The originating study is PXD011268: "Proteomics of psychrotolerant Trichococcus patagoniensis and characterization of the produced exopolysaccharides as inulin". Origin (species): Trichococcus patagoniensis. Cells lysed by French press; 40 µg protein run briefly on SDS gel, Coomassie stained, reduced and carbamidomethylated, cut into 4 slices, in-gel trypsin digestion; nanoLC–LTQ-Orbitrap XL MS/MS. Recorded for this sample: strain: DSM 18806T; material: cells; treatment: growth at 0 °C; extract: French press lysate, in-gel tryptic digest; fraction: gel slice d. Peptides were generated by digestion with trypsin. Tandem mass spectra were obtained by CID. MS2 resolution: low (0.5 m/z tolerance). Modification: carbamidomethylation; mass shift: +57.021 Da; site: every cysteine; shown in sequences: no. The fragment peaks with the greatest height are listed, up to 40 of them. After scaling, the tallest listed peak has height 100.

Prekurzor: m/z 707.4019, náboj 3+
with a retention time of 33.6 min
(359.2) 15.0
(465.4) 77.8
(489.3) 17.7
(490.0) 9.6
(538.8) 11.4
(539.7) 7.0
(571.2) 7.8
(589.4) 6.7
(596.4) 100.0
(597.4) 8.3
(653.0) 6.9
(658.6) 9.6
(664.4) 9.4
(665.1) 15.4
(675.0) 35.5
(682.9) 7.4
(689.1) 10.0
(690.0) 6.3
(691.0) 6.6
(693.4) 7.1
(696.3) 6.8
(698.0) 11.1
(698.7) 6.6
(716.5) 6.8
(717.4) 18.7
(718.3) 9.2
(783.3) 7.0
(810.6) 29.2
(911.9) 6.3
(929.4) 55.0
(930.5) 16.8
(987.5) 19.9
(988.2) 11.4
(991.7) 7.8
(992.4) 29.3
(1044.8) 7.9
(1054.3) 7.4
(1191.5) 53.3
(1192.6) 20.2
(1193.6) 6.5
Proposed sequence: HGISRALLEVDPDFRGPLK
Probability: 0.90
Modifications: none
Molecular formula: C95H154N28O27
Precursor mass error: +14.2 ppm
Intensity explained: 62%
Bonds covered: 6 of 18
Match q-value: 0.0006
Protein: Small ribosomal subunit protein uS9 (rpsI, A0A2T5IHG6)
Position in protein: 81-99
Stretches of unproven order: G2-E9, P12-D13, F14-L18
What each peak is: 359.2 [y(6)++ or b(7)-H2O++]; 465.4 [y(8)++]; 489.3 [b(9)++]; 538.8 [b(10)++]; 596.4 [b(11)++]; 717.4 [y(6)]; 718.3 [y(6) iso1]; 929.4 [y(8)]; 930.5 [y(8) iso1]; 987.5 [b(18)++]; 992.4 [y(18)++]; 1191.5 [b(11)]; 1192.6 [b(11) iso1]